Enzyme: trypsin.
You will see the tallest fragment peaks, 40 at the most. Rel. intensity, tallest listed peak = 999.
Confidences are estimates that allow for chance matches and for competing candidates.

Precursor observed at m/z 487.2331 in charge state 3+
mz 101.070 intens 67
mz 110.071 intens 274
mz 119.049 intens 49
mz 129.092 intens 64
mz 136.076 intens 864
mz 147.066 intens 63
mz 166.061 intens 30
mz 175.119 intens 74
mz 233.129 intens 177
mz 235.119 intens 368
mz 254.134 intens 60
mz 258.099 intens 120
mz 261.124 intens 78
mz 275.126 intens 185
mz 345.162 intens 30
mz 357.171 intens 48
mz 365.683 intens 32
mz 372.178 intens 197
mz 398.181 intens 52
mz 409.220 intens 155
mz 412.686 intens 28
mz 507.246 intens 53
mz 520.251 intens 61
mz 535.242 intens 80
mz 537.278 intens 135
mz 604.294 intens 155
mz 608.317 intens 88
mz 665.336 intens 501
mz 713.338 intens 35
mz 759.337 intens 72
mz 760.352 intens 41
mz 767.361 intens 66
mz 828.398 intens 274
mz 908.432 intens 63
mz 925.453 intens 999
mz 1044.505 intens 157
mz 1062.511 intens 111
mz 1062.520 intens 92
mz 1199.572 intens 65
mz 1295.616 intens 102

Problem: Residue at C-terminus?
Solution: Arginine (R)

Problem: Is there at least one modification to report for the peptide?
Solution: Modifications to report: none.

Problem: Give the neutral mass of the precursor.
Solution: 1458.677 Da = 3 × (m/z − 1.00728).

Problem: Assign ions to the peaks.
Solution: 101.070: immonium Q; 110.071: immonium H; 136.076: immonium Y; 175.119: y1; 233.129: a2; 235.119: int PH; 261.124: b2; 275.126: int HH; 372.178: int PHH; 398.181: b3; 409.220: y3; 507.246: a4; 520.251: y4-NH3; 535.242: b4; 537.278: y4; 608.317: y5; 665.336: y6; 828.398: y7; 908.432: y8-NH3; 925.453: y8; 1062.511: y9; 1199.572: y10

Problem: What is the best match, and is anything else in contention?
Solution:
#1 YPHHPYGAQYAR, very high, 99%

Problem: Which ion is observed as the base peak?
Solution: The peak at m/z 925.453 is y8: the last 8 residues (PYGAQYAR), charge 1+.

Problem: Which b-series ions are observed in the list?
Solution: b2, b3 and b4.